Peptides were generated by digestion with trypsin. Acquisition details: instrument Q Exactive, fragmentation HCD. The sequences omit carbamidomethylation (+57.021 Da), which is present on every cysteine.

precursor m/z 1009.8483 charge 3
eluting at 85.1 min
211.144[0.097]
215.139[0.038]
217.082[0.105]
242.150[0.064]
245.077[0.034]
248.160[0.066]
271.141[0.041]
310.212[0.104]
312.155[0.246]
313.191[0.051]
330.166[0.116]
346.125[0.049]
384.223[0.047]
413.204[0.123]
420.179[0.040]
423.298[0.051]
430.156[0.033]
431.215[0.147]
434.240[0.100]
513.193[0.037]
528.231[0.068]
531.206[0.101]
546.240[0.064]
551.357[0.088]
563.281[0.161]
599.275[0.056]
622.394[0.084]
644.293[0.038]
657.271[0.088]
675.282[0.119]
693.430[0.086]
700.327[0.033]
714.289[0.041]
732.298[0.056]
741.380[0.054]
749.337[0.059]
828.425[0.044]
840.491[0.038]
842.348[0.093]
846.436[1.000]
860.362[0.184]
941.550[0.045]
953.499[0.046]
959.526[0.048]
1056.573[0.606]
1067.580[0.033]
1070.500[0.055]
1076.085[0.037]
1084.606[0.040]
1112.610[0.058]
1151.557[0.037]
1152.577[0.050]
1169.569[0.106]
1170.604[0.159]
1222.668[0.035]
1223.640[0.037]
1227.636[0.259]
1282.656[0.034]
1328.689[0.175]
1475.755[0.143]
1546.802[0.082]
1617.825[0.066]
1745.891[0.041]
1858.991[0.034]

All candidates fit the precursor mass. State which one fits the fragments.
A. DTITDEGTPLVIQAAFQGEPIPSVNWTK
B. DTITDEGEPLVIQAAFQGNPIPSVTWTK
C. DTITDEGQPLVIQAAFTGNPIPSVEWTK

The answer is C.

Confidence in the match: 0.99
Fragment ions:
| m/z | ion |
|---|---|
| 248.160 | y2 +TK |
| 434.240 | y3 +W |
| 563.281 | y4 +E |
| 846.436 | y7 +PSV |
| 959.526 | y8 +I |
| 1056.573 | y9 +P |
| 1170.604 | y10 +N |
| 1227.636 | y11 +G |
| 1328.689 | y12 +T |
| 1475.755 | y13 +F |
| 1546.802 | y14 +A |
| 1617.825 | y15 +A |
| 1745.891 | y16 +Q |
| 1858.991 | y17 +I |
| 217.082 | b2 +DT |
| 330.166 | b3 +I |
| 431.215 | b4 +T |
| 546.240 | b5 +D |
| 675.282 | b6 +E |
| 732.298 | b7 +G |
| 860.362 | b8 +Q |
| 1070.500 | b10 +PL |
| 1169.569 | b11 +V |
| 1282.656 | b12 +I |
| 828.425 | y7-H2O |
| 1076.085 | y20-NH3++ |
| 312.155 | b3-H2O |
| 413.204 | b4-H2O |
| 528.231 | b5-H2O |
| 657.271 | b6-H2O |
| 714.289 | b7-H2O |
| 842.348 | b8-H2O |
| 1151.557 | b11-H2O |
| 211.144 | int(PL) |
| 215.139 | int(TI) |
| 242.150 | int(IQ) |
| 245.077 | int(DE) |
| 271.141 | int(QAA) |
| 310.212 | int(PLV) |
| 346.125 | int(TDE) |
| 384.223 | int(IQAA) |
| 423.298 | int(PLVI) |
| 430.156 | int(DEGQ) |
| 551.357 | int(PLVIQ) |
| 622.394 | int(PLVIQA) |
| 700.327 | int(PSVEWT) |